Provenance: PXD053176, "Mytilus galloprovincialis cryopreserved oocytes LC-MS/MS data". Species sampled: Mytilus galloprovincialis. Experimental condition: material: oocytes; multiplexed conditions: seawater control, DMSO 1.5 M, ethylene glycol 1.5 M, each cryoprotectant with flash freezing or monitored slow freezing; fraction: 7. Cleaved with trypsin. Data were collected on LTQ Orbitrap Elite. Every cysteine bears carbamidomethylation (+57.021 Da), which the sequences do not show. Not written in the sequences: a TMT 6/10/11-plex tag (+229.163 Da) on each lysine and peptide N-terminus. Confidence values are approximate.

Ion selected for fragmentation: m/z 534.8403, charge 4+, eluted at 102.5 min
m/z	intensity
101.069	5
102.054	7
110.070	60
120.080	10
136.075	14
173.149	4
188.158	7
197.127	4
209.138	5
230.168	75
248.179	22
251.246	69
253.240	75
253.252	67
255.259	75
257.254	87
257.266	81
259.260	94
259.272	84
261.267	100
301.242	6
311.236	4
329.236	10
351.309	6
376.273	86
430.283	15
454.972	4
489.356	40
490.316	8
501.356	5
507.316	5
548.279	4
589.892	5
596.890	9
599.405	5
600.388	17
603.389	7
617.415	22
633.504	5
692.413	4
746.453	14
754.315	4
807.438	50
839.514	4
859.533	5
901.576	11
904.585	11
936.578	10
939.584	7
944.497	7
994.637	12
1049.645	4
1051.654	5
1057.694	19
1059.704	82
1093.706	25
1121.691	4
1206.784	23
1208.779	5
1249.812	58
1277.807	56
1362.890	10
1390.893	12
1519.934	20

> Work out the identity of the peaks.
376.273 -> y1 +K, 489.356 -> y2 +L, 617.415 -> y3 +Q, 746.453 -> y4 +E, 859.533 -> y5 +L, 1059.704 -> b3 +KKD, 1277.807 -> b5 +FA, 1390.893 -> b6 +L, 1519.934 -> b7 +E, 507.316 -> b7+++, 599.405 -> y3-H2O, 600.388 -> y3-NH3, 1249.812 -> a5, 1362.890 -> a6, 101.069 -> imm(Q), 102.054 -> imm(E), 120.080 -> imm(F), 230.168 -> cleaved tag

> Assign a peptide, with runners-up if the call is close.
KKDFALEQLK
Estimated probability: 99%

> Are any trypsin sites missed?
The peptide has 2, after K1 and K2.